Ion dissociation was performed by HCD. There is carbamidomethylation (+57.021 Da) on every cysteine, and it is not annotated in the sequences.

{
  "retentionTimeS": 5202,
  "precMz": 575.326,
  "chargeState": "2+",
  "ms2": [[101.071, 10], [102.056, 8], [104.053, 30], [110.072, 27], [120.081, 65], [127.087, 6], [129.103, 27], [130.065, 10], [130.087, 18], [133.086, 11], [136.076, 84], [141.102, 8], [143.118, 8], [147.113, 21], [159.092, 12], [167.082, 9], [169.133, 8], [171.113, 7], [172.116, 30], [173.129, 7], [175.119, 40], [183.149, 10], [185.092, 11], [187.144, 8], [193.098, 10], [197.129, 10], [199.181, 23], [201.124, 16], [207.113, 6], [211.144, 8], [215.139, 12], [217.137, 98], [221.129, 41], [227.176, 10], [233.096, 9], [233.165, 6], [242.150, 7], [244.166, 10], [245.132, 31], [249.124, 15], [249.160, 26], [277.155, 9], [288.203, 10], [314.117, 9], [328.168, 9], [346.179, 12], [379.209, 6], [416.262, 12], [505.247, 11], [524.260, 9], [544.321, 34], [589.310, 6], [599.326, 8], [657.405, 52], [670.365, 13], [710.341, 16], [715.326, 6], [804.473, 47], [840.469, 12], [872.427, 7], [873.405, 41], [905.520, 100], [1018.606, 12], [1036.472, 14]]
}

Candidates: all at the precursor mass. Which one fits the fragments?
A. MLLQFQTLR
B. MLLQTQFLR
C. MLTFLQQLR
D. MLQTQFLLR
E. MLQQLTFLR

Answer: C (MLTFLQQLR). Matched b and y ions by option: 5 for A, 5 for B, 10 for C, 5 for D and 5 for E.

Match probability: 0.99
Marked peaks: 101.071 is Q immonium | 104.053 is M immonium | 120.081 is F immonium | 175.119 is y1 | 187.144 is int LT-CO | 197.129 is int LT-H2O | 215.139 is int LT | 217.137 is a2 | 221.129 is int TF-CO | 242.150 is int LQ | 245.132 is b2 | 249.124 is int TF | 288.203 is y2 | 328.168 is b3-H2O | 346.179 is b3 | 416.262 is y3 | 544.321 is y4 | 657.405 is y5 | 804.473 is y6 | 905.520 is y7 | 1018.606 is y8